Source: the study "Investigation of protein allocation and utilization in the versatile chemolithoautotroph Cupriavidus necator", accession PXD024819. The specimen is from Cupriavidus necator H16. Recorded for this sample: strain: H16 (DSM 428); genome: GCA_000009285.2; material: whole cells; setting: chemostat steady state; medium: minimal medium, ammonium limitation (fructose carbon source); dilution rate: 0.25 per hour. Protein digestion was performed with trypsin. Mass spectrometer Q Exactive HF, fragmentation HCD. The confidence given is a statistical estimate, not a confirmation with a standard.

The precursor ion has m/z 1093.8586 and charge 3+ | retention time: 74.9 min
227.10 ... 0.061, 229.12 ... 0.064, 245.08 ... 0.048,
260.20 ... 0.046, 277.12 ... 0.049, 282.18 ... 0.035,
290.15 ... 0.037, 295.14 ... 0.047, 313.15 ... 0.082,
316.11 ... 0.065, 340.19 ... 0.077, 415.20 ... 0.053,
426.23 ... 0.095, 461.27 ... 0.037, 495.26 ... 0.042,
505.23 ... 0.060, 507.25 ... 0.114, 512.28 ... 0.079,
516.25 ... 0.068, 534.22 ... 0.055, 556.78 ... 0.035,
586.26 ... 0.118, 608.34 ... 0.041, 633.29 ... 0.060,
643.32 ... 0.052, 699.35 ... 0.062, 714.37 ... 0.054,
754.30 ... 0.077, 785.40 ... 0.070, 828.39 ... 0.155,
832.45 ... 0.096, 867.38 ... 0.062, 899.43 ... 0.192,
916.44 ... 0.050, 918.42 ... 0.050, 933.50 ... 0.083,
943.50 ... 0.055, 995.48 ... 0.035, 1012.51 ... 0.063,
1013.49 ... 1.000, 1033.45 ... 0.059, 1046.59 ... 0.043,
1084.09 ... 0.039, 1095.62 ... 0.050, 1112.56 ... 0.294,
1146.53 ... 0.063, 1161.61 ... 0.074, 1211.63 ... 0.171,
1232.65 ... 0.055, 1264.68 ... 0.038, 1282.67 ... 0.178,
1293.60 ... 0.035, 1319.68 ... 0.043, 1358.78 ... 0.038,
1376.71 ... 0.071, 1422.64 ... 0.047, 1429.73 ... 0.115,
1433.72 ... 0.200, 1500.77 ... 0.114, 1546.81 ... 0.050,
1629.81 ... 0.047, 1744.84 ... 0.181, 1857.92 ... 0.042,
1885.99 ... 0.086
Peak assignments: y2 at 260.20 | y4 at 512.28 | y5 at 643.32 | y6 at 714.37 | y7 at 785.40 | y8 at 916.44 | y9 at 1013.49 | y9^2+ at 507.25 | y10 at 1112.56 | y10^2+ at 556.78 | y11 at 1211.63 | y12 at 1282.67 | y13 at 1429.73 | y14 at 1500.77 | y15 at 1629.81 | y16 at 1744.84 | y17 at 1857.92 | b2 at 229.12 | b3 at 415.20 | b4 at 516.25 | b8 at 918.42 | b9 at 1033.45 | b10 at 1146.53 | b11 at 1293.60 | b12 at 1422.64 | y4-NH3 at 495.26 | y9-H2O at 995.48 | internal N[Deamidated]E at 245.08 | internal FE at 277.12 | internal AFA at 290.15 | internal N[Deamidated]EA at 316.11 | internal DLFE at 505.23
Interpretation: LDWTTDSVDLFEIN[Deamidated]EAFAVVPMAAMHDLK
Confidence: 99%
Modifications: deamidation on N14
Chemical formula: C148H223N33O47S2
Monoisotopic mass: 3278.5516 Da
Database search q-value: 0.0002
From protein: Acetyl-CoA C-acyltransferase (H16_A0170, Q0KF99)
Species: Cupriavidus necator
Observed mass: 3278.554 Da